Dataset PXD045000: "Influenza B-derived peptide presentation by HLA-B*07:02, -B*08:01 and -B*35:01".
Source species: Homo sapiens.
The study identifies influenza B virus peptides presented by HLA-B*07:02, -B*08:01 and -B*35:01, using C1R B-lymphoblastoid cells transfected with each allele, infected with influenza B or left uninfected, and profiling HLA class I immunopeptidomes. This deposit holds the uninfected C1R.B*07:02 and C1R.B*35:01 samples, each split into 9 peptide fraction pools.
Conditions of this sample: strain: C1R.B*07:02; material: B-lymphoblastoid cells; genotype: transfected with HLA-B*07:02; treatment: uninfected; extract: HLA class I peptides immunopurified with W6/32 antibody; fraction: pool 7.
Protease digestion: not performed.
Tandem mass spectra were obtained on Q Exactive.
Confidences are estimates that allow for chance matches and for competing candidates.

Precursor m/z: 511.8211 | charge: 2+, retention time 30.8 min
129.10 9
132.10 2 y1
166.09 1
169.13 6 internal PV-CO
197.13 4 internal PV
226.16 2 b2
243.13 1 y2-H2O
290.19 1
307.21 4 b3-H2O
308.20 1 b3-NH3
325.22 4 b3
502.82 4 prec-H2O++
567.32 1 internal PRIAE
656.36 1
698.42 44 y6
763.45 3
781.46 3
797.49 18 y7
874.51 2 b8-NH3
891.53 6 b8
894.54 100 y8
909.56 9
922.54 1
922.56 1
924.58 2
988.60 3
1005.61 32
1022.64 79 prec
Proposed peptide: KPVPRIAEL (firm)
Modified residues: none; Calculated monoisotopic mass: 1021.6284 Da; Matched intensity: 81%; Backbone bonds with an ion: 4 of 8; Protein match: Dihydropyrimidine dehydrogenase [NADP(+)] (DPYD, Q12882); Residues the ladder does not order: P4-E8